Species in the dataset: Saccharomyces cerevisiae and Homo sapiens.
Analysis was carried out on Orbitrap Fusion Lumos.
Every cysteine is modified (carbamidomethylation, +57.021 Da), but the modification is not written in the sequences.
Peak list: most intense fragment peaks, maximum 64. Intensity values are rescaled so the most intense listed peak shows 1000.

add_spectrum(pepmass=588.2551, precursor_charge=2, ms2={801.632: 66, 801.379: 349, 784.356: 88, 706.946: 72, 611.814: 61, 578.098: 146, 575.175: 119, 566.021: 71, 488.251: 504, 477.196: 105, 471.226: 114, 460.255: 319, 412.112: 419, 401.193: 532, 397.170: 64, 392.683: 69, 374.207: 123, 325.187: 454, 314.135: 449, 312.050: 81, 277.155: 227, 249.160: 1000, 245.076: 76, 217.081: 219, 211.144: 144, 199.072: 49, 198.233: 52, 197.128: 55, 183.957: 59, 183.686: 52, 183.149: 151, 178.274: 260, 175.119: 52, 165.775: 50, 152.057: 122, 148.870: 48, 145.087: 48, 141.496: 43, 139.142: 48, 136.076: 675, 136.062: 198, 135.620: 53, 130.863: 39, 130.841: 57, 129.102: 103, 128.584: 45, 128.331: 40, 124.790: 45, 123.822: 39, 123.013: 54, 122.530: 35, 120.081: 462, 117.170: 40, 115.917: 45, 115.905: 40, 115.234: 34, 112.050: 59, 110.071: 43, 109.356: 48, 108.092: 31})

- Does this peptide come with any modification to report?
  Yes, this peptide carries phosphorylation on S8.

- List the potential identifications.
  YLPLNYPS[Phospho]E
Posterior probability: 0.99

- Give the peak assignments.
  412.112 is y3, 575.175 is y4, 277.155 is b2, 374.207 is b3, 217.081 is y2-H3PO4, 314.135 is y3-H3PO4, 477.196 is y4-H3PO4, 801.379 is y7-H3PO4, 249.160 is a2, 183.149 is internal LP-CO, 211.144 is internal LP, 325.187 is internal PLN, 488.251 is internal PLNY, 136.076 is Imm-Y